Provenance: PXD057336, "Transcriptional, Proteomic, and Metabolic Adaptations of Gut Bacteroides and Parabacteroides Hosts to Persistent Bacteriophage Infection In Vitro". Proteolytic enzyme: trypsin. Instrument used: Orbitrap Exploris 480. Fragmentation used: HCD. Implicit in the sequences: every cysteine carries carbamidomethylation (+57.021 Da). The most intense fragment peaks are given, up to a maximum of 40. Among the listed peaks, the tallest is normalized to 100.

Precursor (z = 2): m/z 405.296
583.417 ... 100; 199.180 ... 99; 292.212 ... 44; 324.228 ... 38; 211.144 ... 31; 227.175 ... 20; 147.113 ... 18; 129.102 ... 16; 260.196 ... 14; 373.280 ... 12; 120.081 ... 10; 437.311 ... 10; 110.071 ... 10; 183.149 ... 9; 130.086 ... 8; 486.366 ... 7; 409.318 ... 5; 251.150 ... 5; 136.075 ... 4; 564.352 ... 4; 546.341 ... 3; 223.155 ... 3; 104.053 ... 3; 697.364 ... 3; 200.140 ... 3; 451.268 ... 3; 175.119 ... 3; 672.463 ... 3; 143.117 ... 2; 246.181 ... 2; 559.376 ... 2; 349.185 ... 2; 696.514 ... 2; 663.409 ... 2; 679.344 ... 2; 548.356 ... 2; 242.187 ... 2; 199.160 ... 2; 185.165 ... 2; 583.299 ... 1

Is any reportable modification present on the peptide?
No, nothing to report.

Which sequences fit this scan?
LIPLIIK (98%)

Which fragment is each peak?
129.10 is y1-H2O+, 130.09 is y1-NH3+, 147.11 is y1+, 183.15 is int IP-CO, 199.18 is a2+, 211.14 is int IP, 227.18 is b2+, 242.19 is y2-H2O+, 260.20 is y2+, 292.21 is y5++, 324.23 is b3+, 373.28 is y3+, 409.32 is a4+, 437.31 is b4+, 486.37 is y4+, 583.42 is y5+

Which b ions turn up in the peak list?
b2, b3 and b4.